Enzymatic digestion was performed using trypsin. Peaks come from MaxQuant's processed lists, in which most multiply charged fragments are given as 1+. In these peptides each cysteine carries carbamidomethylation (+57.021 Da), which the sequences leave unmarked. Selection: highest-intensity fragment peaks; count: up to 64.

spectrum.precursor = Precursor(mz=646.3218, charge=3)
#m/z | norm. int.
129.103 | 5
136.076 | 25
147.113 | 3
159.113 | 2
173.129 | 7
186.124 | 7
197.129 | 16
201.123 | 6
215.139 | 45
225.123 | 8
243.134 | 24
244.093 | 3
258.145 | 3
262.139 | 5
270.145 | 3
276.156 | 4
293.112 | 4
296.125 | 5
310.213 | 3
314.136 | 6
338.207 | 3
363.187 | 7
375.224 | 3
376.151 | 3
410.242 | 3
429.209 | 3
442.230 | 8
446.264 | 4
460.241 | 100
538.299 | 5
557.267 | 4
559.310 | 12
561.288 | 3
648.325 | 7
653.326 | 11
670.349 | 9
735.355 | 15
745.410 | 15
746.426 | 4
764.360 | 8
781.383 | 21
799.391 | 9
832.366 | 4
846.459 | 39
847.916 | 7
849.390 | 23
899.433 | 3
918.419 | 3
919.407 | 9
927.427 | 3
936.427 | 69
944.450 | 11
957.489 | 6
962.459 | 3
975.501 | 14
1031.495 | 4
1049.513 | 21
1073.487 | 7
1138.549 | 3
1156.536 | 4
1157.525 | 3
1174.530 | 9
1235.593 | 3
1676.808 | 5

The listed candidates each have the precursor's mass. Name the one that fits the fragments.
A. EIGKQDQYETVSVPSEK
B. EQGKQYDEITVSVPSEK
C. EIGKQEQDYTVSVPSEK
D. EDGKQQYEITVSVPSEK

Option A, EIGKQDQYETVSVPSEK. b and y ions matched: 12 for A, 8 for B, 9 for C and 8 for D.

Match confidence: 99%
Peak identities:
129.103 → y1-18
136.076 → immonium Y
147.113 → y1
173.129 → int TV-28
186.124 → int GK
197.129 → int VP
201.123 → int TV
215.139 → a2
225.123 → b2-18
243.134 → b2
244.093 → int QD
258.145 → y2-18
270.145 → b5-17^2
276.156 → y2
293.112 → int YE
296.125 → int PSE-18
314.136 → int PSE
363.187 → y3
410.242 → b4-18
429.209 → int GKQD
442.230 → y4-18
460.241 → y4
538.299 → b5-18
559.310 → y5
653.326 → b6-18
745.410 → y7
781.383 → b7-18
799.391 → b7
846.459 → y8
847.916 → y15^2
944.450 → b8-18
957.489 → y9-18
962.459 → b8
975.501 → y9
1073.487 → b9-18
1174.530 → b10-18
1676.808 → y15-18